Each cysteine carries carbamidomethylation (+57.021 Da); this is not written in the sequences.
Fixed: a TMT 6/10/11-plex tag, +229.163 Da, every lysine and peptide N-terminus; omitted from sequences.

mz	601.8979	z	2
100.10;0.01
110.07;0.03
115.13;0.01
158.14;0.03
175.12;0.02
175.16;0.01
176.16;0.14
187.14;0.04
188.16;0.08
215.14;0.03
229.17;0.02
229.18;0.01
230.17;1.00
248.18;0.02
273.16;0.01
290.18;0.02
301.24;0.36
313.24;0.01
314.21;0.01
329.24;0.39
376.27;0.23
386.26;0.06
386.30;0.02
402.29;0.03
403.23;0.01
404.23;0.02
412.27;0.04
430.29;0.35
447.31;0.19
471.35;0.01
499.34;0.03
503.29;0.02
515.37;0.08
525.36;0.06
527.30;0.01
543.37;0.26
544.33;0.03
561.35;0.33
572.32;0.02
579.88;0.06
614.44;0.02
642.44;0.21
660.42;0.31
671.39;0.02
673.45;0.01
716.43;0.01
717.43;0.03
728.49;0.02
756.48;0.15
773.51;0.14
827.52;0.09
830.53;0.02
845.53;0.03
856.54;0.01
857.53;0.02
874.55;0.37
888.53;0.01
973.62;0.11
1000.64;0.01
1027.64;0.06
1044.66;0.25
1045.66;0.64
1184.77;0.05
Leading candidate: VTIVNAK
Confidence: confident
Elemental formula: C49[13C]8H101N11[15N]2O14 | Precursor error: +1.0 ppm | Share of listed intensity explained: 71% | Bond coverage: 6 of 6 | Taxon: Nematostella vectensis | Neutral mass: 1201.781 Da | Residues the ladder does not order: none
Assignments: 230.17 whole tag | 329.24 b1 | 874.55 y6 | 301.24 a1 | 430.29 b2 | 561.35 y3 | 660.42 y4 | 543.37 b3 | 376.27 y1 | 642.44 b4 | 447.31 y2 | 756.48 b5 | 773.51 y5 | 827.52 b6 | 515.37 a3 | 525.36 b3-H2O | 412.27 b2-H2O | 187.14 int TI-CO | 402.29 a2 | 215.14 int TI | 544.33 y3-NH3 | 614.44 a4 | 857.53 y6-NH3 | 728.49 a5 | 856.54 y6-H2O | 314.21 int TIV

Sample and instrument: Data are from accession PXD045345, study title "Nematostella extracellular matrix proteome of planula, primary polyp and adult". Source organism: Nematostella vectensis. Proteins were digested with trypsin. Acquisition instrument: Q Exactive.